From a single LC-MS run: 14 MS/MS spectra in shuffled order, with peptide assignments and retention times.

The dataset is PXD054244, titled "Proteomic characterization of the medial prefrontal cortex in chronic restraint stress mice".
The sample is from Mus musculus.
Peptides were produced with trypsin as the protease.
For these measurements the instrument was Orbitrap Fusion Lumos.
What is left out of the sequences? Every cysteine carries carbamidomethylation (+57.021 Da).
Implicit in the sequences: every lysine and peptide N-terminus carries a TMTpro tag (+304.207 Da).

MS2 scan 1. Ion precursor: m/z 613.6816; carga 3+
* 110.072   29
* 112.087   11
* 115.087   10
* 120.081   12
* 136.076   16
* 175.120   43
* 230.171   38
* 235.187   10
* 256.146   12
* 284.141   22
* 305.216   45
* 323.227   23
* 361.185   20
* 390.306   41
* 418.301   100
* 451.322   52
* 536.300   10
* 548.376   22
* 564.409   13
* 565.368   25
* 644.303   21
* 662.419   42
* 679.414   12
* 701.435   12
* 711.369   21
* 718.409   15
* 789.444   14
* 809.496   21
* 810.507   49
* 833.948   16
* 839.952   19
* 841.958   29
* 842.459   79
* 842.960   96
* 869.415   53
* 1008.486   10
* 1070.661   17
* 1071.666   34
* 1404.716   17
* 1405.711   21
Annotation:
y1: 175.120
y3: 361.185
y6: 644.303
y8: 869.415
y12^2: 711.369
b1: 418.301
b3: 701.435
y9-NH3: 1008.486
y12-NH3: 1404.716
a1: 390.306
imm. R-NH3: 112.087
cleaved tag: 305.216
y12-NH3 M+1: 1405.711
Candidates:
* LPWIRPQPGEGER - very strong
Elution time: 37.7 minutes

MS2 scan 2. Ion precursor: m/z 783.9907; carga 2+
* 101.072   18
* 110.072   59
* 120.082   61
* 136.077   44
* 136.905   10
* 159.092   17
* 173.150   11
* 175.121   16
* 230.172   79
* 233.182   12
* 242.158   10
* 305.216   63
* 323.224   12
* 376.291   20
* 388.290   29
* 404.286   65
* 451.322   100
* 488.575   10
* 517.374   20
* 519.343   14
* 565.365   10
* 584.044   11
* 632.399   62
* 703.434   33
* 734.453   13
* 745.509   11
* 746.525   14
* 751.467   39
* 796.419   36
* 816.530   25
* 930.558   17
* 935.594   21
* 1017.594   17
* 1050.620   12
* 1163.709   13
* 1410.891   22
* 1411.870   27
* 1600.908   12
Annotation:
y1: 451.322
y4: 751.467
y6: 935.594
y7: 1050.620
y8: 1163.709
b1: 404.286
b2: 517.374
b3: 632.399
b4: 703.434
b5: 816.530
b6: 930.558
b7: 1017.594
y4-NH3: 734.453
a1: 376.291
cleaved tag: 305.216
Candidates:
* VLDALNSVK - very strong
Elution time: 47.2 minutes

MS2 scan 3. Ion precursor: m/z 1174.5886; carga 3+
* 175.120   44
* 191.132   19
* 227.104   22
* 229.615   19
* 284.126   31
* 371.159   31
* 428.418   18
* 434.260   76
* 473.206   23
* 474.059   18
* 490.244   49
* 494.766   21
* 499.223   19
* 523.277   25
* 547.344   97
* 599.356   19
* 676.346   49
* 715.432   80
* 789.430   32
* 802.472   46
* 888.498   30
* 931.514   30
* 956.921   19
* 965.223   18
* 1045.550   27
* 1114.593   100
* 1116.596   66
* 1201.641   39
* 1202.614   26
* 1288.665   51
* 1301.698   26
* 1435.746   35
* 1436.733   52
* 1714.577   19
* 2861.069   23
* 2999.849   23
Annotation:
y1: 175.120
y3: 490.244
y5: 676.346
y6: 789.430
y7: 888.498
y9: 1114.593
y10: 1201.641
y11: 1288.665
y12: 1435.746
b1: 434.260
b2: 547.344
b4: 715.432
b5: 802.472
b6: 931.514
b8: 1045.550
b9: 1116.596
PE internal: 227.104
PAD internal: 284.126
SPAD internal: 371.159
Candidates:
* ELPASEGGAGQSPADSGASLFSSPEVLSVWER - very strong
Elution time: 57.4 minutes

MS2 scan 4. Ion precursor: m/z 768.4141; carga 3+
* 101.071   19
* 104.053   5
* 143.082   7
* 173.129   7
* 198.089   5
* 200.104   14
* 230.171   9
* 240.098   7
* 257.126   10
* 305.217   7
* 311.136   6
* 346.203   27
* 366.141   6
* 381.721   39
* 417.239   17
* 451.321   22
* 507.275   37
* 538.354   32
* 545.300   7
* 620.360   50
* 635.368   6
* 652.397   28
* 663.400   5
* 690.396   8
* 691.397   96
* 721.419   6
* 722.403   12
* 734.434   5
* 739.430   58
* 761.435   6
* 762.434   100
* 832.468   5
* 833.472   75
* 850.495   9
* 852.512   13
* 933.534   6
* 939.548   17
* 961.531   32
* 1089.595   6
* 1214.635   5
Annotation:
y1: 451.321
y2: 538.354
y3: 652.397
y4: 739.430
y5: 852.512
y6: 939.548
y9: 1214.635
b2: 507.275
b3: 620.360
b4: 691.397
b5: 762.434
b6: 833.472
b7: 961.531
b8: 1089.595
y3-NH3: 635.368
y4-H2O: 721.419
y4-NH3: 722.403
a4: 663.400
a5: 734.434
a7: 933.534
AA internal: 143.082
AQ internal: 200.104
QQ internal: 257.126
imm. Q: 101.071
imm. M: 104.053
cleaved tag: 305.217
Candidates:
* SDIAAAQQSGMSLSNSK - very strong
Elution time: 34.1 minutes

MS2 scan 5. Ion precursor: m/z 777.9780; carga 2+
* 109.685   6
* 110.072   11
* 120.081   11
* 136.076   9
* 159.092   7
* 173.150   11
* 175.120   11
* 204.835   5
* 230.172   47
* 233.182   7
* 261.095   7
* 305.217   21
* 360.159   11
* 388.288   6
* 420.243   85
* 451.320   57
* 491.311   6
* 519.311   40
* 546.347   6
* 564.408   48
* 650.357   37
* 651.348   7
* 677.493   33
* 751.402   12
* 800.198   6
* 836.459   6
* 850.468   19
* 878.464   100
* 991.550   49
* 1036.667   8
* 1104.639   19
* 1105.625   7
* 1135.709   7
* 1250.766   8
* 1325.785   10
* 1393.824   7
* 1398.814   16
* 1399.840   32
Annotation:
y1: 451.320
y2: 564.408
y3: 677.493
y7: 1135.709
b1: 420.243
b2: 519.311
b3: 650.357
b5: 878.464
b6: 991.550
b7: 1104.639
a2: 491.311
a5: 850.468
VME internal: 360.159
cleaved tag: 305.217
Candidates:
* DVMEVILK - very strong
Elution time: 50.5 minutes

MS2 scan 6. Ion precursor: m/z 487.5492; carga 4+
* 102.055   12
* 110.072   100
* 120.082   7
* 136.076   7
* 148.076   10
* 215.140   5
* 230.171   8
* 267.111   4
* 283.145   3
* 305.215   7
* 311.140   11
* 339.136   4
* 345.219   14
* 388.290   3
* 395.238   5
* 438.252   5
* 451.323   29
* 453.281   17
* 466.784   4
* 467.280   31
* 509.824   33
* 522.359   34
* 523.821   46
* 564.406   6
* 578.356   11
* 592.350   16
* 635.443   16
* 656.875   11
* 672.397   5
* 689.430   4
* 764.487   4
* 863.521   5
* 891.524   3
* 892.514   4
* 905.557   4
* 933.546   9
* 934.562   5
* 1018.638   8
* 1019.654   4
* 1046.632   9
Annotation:
y1: 451.323
y2: 522.359
y3: 635.443
y4: 764.487
b3: 689.430
b3^2: 345.219
b5: 933.546
b5^2: 467.280
b6: 1046.632
b6^2: 523.821
b7^2: 592.350
b7^3: 395.238
b8^2: 656.875
b8^3: 438.252
b3-NH3: 672.397
a5: 905.557
a6: 1018.638
HE internal: 267.111
imm. E: 102.055
imm. H: 110.072
imm. F: 120.082
cleaved tag: 305.215
Candidates:
* IRDPFIHEIAK - very strong
Elution time: 35.6 minutes

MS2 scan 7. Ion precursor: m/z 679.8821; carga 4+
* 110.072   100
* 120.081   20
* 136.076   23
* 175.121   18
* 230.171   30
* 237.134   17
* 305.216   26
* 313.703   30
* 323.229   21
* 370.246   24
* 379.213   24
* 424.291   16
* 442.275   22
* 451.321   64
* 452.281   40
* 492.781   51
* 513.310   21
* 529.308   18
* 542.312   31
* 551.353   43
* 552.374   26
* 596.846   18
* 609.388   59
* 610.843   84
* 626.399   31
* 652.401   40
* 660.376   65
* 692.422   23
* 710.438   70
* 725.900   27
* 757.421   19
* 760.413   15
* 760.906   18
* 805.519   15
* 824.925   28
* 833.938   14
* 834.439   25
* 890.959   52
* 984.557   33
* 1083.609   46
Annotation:
y1: 451.321
y2: 552.374
y3: 609.388
y4: 710.438
b1: 442.275
b2: 529.308
b4: 757.421
b4^2: 379.213
b6: 984.557
b6^2: 492.781
b7: 1083.609
b7^2: 542.312
b8^2: 610.843
b9^2: 660.376
b10^2: 725.900
b12^2: 833.938
b13^2: 890.959
y4-H2O: 692.422
y5-H2O: 805.519
b11-H2O^2: 760.413
b11-NH3^2: 760.906
b12-H2O^2: 824.925
VH internal: 237.134
imm. H: 110.072
cleaved tag: 305.216
b12^2 M+1: 834.439
Candidates:
* HSVEVQVHVMSENILTGTK - very strong
Elution time: 40.8 minutes

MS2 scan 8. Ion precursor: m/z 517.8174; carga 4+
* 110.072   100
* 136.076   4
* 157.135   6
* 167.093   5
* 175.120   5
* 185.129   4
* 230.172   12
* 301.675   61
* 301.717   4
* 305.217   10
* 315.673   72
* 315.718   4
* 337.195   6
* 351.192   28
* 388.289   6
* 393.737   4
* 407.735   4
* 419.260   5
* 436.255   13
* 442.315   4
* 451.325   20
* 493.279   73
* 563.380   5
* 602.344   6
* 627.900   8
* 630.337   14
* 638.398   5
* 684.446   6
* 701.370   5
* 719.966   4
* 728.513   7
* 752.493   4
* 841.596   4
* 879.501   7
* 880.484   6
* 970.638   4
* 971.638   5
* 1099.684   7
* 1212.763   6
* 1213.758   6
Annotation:
y1: 451.325
y2^2: 442.315
y4^2: 563.380
y5^2: 627.900
y6^2: 684.446
y7^2: 719.966
b1: 436.255
b2: 493.279
b3: 630.337
b3^2: 315.673
b4: 701.370
b4^2: 351.192
b5^2: 407.735
a3: 602.344
AL-CO internal: 157.135
AL internal: 185.129
imm. H: 110.072
cleaved tag: 305.217
Candidates:
* MGHALEEIKK - very strong
Elution time: 33.0 minutes

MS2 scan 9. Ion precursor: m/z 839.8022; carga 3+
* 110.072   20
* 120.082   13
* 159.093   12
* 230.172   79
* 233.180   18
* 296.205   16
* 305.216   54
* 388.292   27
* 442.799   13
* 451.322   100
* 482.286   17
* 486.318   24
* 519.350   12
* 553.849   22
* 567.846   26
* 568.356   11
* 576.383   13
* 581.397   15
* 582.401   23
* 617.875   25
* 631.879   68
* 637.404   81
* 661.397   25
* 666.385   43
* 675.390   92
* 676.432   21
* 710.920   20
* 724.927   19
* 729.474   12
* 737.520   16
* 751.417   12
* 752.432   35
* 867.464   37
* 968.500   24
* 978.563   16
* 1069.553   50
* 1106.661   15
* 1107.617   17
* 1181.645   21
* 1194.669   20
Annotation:
y1: 451.322
y2: 637.404
y3: 752.432
y4: 867.464
y5: 968.500
y6: 1069.553
b1: 737.520
b2^2: 442.799
b3^2: 486.318
b4^2: 567.846
b5^2: 631.879
b6^2: 675.390
b7^2: 724.927
b6-H2O^2: 666.385
imm. F: 120.082
imm. W: 159.093
cleaved tag: 305.216
Candidates:
* KFSYQSVTTDDWK - very strong
Elution time: 40.2 minutes

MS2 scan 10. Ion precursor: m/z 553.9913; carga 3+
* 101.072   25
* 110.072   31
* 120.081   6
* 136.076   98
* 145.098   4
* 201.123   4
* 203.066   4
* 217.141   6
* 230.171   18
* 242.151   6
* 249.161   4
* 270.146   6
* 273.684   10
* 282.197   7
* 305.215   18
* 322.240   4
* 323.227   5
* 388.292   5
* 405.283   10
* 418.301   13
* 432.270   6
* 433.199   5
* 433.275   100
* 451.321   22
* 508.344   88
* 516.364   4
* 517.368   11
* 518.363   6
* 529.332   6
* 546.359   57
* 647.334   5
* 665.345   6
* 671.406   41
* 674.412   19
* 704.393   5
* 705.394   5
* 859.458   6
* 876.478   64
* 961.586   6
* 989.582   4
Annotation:
y1: 451.321
y2: 508.344
y3: 671.406
b1: 433.275
b2: 546.359
b3: 674.412
b5: 876.478
b2-NH3: 529.332
b5-NH3: 859.458
a1: 405.283
a2: 518.363
SD internal: 203.066
LQ internal: 242.151
imm. Q: 101.072
imm. Y: 136.076
cleaved tag: 305.215
Candidates:
* QLQSDLYGK - very strong
Elution time: 35.2 minutes

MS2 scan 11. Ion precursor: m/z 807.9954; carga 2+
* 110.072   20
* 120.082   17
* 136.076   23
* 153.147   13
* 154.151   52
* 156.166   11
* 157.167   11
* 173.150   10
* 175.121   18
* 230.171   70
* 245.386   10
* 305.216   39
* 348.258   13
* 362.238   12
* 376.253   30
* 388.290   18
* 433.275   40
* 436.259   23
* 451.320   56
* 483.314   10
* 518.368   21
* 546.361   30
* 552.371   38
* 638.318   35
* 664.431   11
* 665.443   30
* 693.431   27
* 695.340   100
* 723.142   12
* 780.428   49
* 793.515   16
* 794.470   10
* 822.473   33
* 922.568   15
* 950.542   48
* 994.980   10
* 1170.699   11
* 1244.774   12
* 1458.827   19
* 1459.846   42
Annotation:
y1: 451.320
y2: 552.371
y4: 793.515
y5: 922.568
b1: 376.253
b2: 433.275
b3: 546.361
b4: 693.431
b5: 822.473
b6: 950.542
a1: 348.258
a3: 518.368
imm. F: 120.082
cleaved tag: 305.216
Candidates:
* AGLFEQITK - very strong
Elution time: 45.0 minutes

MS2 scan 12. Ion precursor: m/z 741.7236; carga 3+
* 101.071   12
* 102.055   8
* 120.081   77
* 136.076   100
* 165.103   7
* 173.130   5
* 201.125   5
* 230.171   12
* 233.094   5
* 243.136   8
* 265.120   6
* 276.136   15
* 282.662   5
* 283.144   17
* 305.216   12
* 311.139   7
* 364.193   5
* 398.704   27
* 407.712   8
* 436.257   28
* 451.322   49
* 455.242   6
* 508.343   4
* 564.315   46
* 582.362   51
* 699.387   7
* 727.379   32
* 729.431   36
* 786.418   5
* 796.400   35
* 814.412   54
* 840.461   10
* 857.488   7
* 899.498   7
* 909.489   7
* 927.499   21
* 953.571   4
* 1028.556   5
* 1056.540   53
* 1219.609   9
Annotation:
y1: 451.322
y2: 582.362
y3: 729.431
y4: 857.488
b1: 436.257
b2: 564.315
b3: 727.379
b4: 814.412
b5: 927.499
b6: 1056.540
b7: 1219.609
y4-NH3: 840.461
b4-H2O: 796.400
b5-H2O: 909.489
a3: 699.387
a4: 786.418
a5: 899.498
SL-CO internal: 173.130
SL internal: 201.125
LE internal: 243.136
FQ internal: 276.136
YF-CO internal: 283.144
YF internal: 311.139
imm. Q: 101.071
imm. E: 102.055
imm. F: 120.081
imm. Y: 136.076
cleaved tag: 305.216
Candidates:
* MQYSLEYFQFMK - very strong
Elution time: 57.5 minutes

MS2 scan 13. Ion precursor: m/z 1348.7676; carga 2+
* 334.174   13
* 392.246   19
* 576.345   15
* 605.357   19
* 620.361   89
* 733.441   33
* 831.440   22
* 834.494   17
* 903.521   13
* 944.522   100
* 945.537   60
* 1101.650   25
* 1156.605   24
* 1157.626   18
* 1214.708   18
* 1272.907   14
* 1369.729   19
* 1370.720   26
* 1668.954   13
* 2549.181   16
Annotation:
y7: 831.440
y8: 944.522
y10: 1156.605
y13: 1369.729
y17^2: 903.521
b1: 392.246
b3: 620.361
b4: 733.441
b5: 834.494
b8: 1101.650
Candidates:
* SLDLTGPLLLGGVPDLPESFPVR - very strong
Elution time: 59.2 minutes

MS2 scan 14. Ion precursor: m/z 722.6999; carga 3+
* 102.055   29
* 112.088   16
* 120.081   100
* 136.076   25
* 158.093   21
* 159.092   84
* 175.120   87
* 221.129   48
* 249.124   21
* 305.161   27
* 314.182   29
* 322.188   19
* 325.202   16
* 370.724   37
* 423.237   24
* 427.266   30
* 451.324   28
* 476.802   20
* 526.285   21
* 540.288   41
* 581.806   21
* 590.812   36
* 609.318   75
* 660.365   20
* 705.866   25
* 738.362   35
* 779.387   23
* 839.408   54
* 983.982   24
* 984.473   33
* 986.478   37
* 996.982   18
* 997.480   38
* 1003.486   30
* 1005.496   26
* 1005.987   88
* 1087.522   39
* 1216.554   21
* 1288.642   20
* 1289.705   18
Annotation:
y1: 175.120
y2: 322.188
y3: 423.237
y4: 609.318
y4^2: 305.161
y5: 738.362
y6: 839.408
y7: 986.478
y8: 1087.522
y9: 1216.554
b7^2: 540.288
b8^2: 590.812
b11^2: 779.387
y1-NH3: 158.093
b3-NH3: 660.365
b8-H2O^2: 581.806
b10-H2O^2: 705.866
TF-CO internal: 221.129
TF internal: 249.124
imm. E: 102.055
imm. R-NH3: 112.088
imm. F: 120.081
imm. W: 159.092
Candidates:
* RSETTAETFTEWTFR - very strong
Elution time: 42.3 minutes